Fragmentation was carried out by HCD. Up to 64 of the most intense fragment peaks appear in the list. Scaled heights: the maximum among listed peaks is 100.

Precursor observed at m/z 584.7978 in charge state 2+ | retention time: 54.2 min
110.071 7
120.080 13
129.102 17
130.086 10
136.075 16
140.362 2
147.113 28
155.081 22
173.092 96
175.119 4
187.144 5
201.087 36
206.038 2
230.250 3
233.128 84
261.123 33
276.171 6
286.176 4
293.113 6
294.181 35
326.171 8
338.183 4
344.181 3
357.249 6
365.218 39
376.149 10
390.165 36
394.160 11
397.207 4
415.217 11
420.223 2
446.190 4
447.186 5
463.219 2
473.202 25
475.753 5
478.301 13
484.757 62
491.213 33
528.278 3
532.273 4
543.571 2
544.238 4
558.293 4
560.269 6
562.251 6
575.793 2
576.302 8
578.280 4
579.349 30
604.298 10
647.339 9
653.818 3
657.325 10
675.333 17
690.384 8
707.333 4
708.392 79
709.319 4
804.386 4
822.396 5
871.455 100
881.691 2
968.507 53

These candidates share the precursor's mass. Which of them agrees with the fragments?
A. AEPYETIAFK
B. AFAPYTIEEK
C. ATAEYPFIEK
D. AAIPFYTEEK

AEPYETIAFK, candidate A. The b and y ions that match come to 10 for A, 2 for B, 2 for C and 1 for D.

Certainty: secure
Matched peaks:
y1: 147.113
y2: 294.181
y3: 365.218
y4: 478.301
y5: 579.349
y6: 708.392
y7: 871.455
y8: 968.507
y8++: 484.757
b2: 201.087
y1-H2O: 129.102
y1-NH3: 130.086
y2-H2O: 276.171
y6-H2O: 690.384
y8-H2O++: 475.753
a2: 173.092
precursor-H2O++: 575.793
int(PY-CO): 233.128
int(PY): 261.123
int(TIA): 286.176
int(YE): 293.113
int(ETI-H2O): 326.171
int(ETI): 344.181
int(YET-H2O): 376.149
int(EPY): 390.165
int(YET): 394.160
int(ETIA): 415.217
int(PYET): 491.213
int(PYETI): 604.298
int(PYETIA): 675.333
imm F: 120.080
imm Y: 136.075